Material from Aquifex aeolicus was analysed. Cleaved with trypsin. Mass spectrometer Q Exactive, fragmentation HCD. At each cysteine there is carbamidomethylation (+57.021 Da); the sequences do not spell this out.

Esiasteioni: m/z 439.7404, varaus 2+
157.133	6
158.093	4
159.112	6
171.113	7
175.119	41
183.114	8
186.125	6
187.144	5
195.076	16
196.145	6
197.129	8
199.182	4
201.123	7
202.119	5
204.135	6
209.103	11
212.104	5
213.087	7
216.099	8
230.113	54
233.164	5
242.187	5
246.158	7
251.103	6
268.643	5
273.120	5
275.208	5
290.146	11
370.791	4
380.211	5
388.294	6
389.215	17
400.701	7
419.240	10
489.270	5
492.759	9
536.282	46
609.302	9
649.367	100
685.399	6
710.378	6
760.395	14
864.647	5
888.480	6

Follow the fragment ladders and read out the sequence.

For precursor m/z 439.7404 and charge 2+: neutral mass 877.466 Da.

y series (read from the C-terminus; start 19.018, water plus a proton):
y1 175.119: +156.101 = R
y2 290.146: +115.027 = D
y3 389.215: +99.069 = V
y4 536.282: +147.067 = F
y5 649.367: +113.085 = L/I
Interval from the last y ion to the full peptide (MH+): 229.11 = a gap (could be Q + T, in either order)

Result: [gap 229.11]LFVDR, incomplete where a mass is shown. Mass does not tell L from I, so L stands for either.

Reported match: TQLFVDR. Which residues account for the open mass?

229.11 = TQ (calculated 229.106)
Peptide mass: 877.466 Da (calculated).

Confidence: confident, 99%
Fragment matches:
y_1-NH3: 158.09
y_1: 175.12
a_2: 202.12
b_2-H2O: 212.10
b_2-NH3: 213.09
b_2: 230.11
y_4++: 268.64
y_2-NH3: 273.12
y_2: 290.15
y_6-H2O++: 380.21
y_3: 389.22
y_4: 536.28
y_5: 649.37
y_6-NH3: 760.40